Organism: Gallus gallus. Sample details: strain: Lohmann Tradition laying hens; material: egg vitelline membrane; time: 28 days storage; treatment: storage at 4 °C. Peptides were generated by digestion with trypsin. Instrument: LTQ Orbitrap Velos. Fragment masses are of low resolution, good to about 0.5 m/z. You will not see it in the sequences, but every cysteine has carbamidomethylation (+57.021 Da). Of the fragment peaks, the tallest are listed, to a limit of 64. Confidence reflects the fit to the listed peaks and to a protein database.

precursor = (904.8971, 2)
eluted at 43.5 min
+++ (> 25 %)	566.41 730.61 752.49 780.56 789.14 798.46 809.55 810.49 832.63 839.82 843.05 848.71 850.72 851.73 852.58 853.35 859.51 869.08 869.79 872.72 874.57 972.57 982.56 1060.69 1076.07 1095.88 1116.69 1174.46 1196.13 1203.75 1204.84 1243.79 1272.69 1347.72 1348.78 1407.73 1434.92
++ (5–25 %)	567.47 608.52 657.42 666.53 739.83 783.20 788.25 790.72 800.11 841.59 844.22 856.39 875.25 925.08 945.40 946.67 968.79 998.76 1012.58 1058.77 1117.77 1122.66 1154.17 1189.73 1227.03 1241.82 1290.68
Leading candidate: ITCSGSSGSYGWYQQK (very strong)
Modifications: only the fixed ones; Chemical formula: C78H113N21O27S; Bonds covered: 10 of 15; Source protein: Ig-like domain-containing protein (A0A8V0ZVP0); Residues: 43-58; Organism: Gallus gallus; Order not shown by the fragments: T2-C3, G8-S9, Y13-K16
Assignments: y4 at 566.41 | y5 +W at 752.49 | y6 +G at 809.55 | y7 +Y at 972.57 | y9 +GS at 1116.69 | y10 +S at 1203.75 | y11 +S at 1290.68 | y12 +G at 1347.72 | y13 +S at 1434.92 | y15^2 +TC at 848.71 | b12 at 1243.79 | b10-H2O at 982.56 | y4 iso1 at 567.47 | y9 iso1 at 1117.77 | y12 iso1 at 1348.78